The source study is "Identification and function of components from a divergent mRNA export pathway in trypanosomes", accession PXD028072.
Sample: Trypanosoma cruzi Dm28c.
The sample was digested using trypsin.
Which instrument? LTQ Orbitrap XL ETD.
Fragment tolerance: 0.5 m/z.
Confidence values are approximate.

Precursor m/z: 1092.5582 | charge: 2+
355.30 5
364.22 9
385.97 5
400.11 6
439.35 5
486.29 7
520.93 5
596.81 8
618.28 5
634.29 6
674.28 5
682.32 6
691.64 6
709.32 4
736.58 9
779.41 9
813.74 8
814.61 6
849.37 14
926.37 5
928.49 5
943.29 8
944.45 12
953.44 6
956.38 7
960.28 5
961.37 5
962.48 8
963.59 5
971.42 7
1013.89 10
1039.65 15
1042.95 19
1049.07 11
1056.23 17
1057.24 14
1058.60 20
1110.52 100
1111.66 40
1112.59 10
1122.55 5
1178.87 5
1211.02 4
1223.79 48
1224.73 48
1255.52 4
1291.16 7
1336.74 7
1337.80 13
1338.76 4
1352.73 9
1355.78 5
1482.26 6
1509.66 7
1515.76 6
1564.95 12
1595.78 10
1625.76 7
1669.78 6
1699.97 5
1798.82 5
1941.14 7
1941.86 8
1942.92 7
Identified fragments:
355.30,y3-H2O
486.29,y4
943.29,b8-H2O
944.45,b8-NH3
1013.89,y9
1049.07,y18²⁺
1110.52,y10
1111.66,y10+i
1223.79,y11
1336.74,y12
1941.14,b17
Leading candidate: SMQNEEEILPDVITVLEPK
Reliability: 0.90
Also possible: nothing close
PTMs: none; Elemental formula: C95H158N22O34S; Theoretical neutral mass: 2183.1032 Da; Intensity explained: 36%; Bond coverage: 7 of 18